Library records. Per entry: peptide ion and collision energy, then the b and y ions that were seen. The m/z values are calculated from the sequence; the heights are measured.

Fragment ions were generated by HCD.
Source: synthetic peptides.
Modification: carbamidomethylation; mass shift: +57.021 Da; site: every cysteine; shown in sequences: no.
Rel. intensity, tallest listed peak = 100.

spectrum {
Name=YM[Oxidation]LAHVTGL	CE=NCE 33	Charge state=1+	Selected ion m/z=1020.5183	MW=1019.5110
#m/e|int [%]|ion
290.17|2|y3
311.11|29|b2
424.19|38|b3
495.23|28|b4
526.30|58|y5
597.34|16|y6
632.29|100|b5
710.42|12|y7
731.35|59|b6
832.40|21|b7
857.45|3|y8
889.42|8|b8
}

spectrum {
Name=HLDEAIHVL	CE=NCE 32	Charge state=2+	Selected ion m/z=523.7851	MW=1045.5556
#m/e|int [%]|ion
132.10|4|y1
231.17|7|y2
251.15|30|b2
366.18|4|b3
368.23|18|y3
408.70|81|b7²⁺
458.24|8|b8²⁺
481.31|2|y4
495.22|4|b4
566.26|42|b5
679.34|100|b6
796.42|8|y7
816.40|10|b7
909.50|6|y8
}

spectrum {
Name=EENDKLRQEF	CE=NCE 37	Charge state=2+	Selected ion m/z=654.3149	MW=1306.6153
#m/e|int [%]|ion
166.09|28|y1
259.09|20|b2
410.74|10|y6²⁺
443.22|7|b7²⁺
468.25|7|y7²⁺
488.16|3|b4
507.25|9|b8²⁺
525.27|16|y8²⁺
571.78|16|b9²⁺
579.29|64|y4
589.79|3|y9²⁺
692.37|100|y5
729.34|5|b6
820.47|71|y6
885.44|14|b7
935.49|48|y7
1013.50|4|b8
1049.54|57|y8
1142.54|4|b9
1178.58|6|y9
}

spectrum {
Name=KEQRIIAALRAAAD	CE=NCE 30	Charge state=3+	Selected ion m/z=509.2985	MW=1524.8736
#m/e|int [%]|ion
134.04|11|y1
205.08|6|y2
271.66|4|b4²⁺
328.20|6|b5²⁺
384.74|12|b6²⁺
420.26|6|b7²⁺
455.78|3|b8²⁺
542.30|1|b4
570.85|3|y11²⁺
590.37|1|b10²⁺
616.34|9|y6
625.89|3|b11²⁺
634.88|43|y12²⁺
655.39|2|b5
661.41|5|b12²⁺
687.38|15|y7
696.93|8|b13²⁺
699.40|100|y13²⁺
758.42|28|y8
768.47|1|b6
871.50|4|y9
984.58|1|y10
}

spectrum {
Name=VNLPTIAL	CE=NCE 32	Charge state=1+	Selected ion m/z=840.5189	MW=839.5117
#m/e|int [%]|ion
203.14|11|y2
214.12|94|b2
316.22|13|y3
327.20|59|b3
514.32|100|y5
525.30|24|b5
627.41|25|y6
638.39|29|b6
709.42|13|b7
}

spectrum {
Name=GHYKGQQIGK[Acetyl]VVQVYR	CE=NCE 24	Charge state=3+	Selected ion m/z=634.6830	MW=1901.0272
#m/e|int [%]|ion
175.12|9|y1
195.09|32|b2
332.69|8|y5²⁺
338.18|15|y2
358.15|8|b3
400.20|18|b7²⁺
437.25|18|y3
456.74|40|b8²⁺
467.28|10|y7²⁺
485.25|8|b9²⁺
495.79|11|y8²⁺
552.33|11|y9²⁺
565.31|44|y4
570.30|78|b10²⁺
619.84|73|b11²⁺
664.38|91|y5
669.37|24|b12²⁺
671.33|7|b6
708.90|2|y12²⁺
733.40|17|b13²⁺
763.45|73|y6
772.95|12|y13²⁺
782.93|15|b14²⁺
799.38|19|b7
854.48|68|y14²⁺
864.47|6|b15²⁺
912.47|18|b8
933.55|21|y7
969.49|9|b9
990.57|100|y8
1103.66|8|y9
1139.60|7|b10
1238.66|4|b11
}

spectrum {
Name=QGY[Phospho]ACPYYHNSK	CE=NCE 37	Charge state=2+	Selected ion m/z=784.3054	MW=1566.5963
#m/e|int [%]|ion
147.11|16|y1
186.09|18|b2
234.14|23|y2
348.19|52|y3
429.12|10|b3
485.25|78|y4
500.15|27|b4
648.31|38|y5
811.37|19|y6
908.43|100|y7
1068.46|17|y8
1139.49|6|y9
}

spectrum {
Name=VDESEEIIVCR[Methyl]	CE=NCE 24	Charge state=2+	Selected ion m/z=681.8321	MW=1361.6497
#m/e|int [%]|ion
189.13|8|y1
215.10|35|b2
344.15|23|b3
349.17|35|y2
431.18|12|b4
448.23|67|y3
510.26|2|y8²⁺
560.22|14|b5
561.32|100|y4
574.78|13|y9²⁺
632.30|5|y10²⁺
674.40|62|y5
689.26|26|b6
802.35|29|b7
803.44|62|y6
915.43|16|b8
932.49|34|y7
1014.50|5|b9
1019.52|47|y8
1148.56|18|y9
1263.59|11|y10
}

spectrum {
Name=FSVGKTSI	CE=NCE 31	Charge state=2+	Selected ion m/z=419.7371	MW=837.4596
#m/e|int [%]|ion
132.10|16|y1
219.13|11|y2
235.11|53|b2
302.69|2|y6²⁺
320.18|12|y3
346.20|1|y7²⁺
448.28|23|y4
505.30|100|y5
519.29|2|b5
604.37|54|y6
620.34|3|b6
691.40|56|y7
707.37|4|b7
}

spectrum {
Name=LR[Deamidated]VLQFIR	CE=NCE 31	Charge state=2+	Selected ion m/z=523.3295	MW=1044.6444
#m/e|int [%]|ion
175.12|7|y1
271.18|20|b2
288.20|3|y2
338.71|2|y5²⁺
370.24|6|b3
388.24|2|y6²⁺
435.27|13|y3
436.27|2|b7²⁺
563.33|29|y4
676.41|51|y5
758.46|2|b6
775.48|100|y6
932.57|3|y7
}

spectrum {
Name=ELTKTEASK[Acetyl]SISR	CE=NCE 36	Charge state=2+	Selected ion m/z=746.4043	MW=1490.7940
#m/e|int [%]|ion
175.12|9|y1
243.13|12|b2
262.15|3|y2
344.18|2|b3
375.24|2|y3
462.27|4|y4
573.32|3|b5
574.82|13|y10²⁺
625.34|7|y11²⁺
632.37|4|y5
719.40|16|y6
790.44|33|y7
919.48|46|y8
1020.53|100|y9
1148.63|23|y10
1249.67|10|y11
}

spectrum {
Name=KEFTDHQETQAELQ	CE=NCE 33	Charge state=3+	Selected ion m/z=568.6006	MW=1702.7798
#m/e|int [%]|ion
147.08|100|y1
258.14|2|b2
260.16|21|y2
405.21|2|b3
443.71|2|b7²⁺
508.23|7|b8²⁺
558.75|9|b9²⁺
599.77|1|y10²⁺
621.29|2|b5
622.78|19|b10²⁺
650.29|2|y11²⁺
658.30|23|b11²⁺
722.82|14|b12²⁺
723.83|2|y12²⁺
758.35|4|b6
779.36|2|b13²⁺
886.41|1|b7
1015.45|2|b8
1116.50|2|b9
}

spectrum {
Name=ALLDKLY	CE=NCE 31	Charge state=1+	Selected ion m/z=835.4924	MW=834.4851
#m/e|int [%]|ion
185.13|69|b2
298.21|25|b3
413.24|47|b4
423.26|35|y3
538.29|12|y4
541.33|30|b5
651.37|9|y5
654.42|100|b6
}

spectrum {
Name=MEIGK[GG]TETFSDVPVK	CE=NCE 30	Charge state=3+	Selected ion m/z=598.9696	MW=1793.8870
#m/e|int [%]|ion
147.11|17|y1
246.18|5|y2
261.09|100|b2
343.23|94|y3
374.17|9|b3
387.69|2|b6²⁺
396.22|5|y7²⁺
431.20|2|b4
442.30|31|y4
446.74|1|y8²⁺
502.74|1|b8²⁺
557.33|13|y5
644.36|60|y6
673.33|6|b5
682.86|13|y11²⁺
711.37|21|y12²⁺
767.91|25|y13²⁺
774.38|3|b6
791.43|38|y7
832.43|5|y14²⁺
892.48|36|y8
903.42|3|b7
1004.47|4|b8
1021.52|17|y9
1122.57|30|y10
1421.73|2|y12
}